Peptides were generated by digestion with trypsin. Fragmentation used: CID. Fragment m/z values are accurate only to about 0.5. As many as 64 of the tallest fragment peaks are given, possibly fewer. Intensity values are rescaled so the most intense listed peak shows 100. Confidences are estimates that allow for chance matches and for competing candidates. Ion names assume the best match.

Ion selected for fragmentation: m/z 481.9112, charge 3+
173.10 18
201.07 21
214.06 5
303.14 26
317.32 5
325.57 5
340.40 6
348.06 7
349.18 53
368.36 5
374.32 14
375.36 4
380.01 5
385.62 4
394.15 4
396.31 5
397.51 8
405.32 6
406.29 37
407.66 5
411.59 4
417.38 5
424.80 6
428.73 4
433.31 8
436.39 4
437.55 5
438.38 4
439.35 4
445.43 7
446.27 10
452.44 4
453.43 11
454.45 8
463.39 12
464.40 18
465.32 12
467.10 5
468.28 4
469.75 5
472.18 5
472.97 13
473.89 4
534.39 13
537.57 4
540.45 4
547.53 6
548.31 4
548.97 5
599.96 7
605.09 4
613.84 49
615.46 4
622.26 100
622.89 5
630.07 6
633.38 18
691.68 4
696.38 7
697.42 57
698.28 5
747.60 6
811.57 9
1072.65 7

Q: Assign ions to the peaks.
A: 697.42 -> y6, 349.18 -> y6^2+, 811.57 -> y7, 406.29 -> y7^2+, 548.97 -> y9^2+, 622.26 -> y10^2+, 201.07 -> b2, 534.39 -> b4, 633.38 -> b5, 747.60 -> b6, 374.32 -> b6^2+, 615.46 -> b5-H2O, 173.10 -> a2, 698.28 -> y6 isotope

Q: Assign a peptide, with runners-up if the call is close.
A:
1) SLFWVNPDC[Carbamidomethyl]GLK[Label:13C(6)15N(2)] (very high, 99%)

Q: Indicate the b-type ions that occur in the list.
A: b2, b4, b5 and b6.

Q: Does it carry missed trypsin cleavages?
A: None.

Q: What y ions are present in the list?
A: y6, y7, y9 and y10.

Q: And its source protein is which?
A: 5-methyltetrahydropteroyltriglutamate--homocysteine methyltransferase (metE, A6QE38), residues 707 to 718.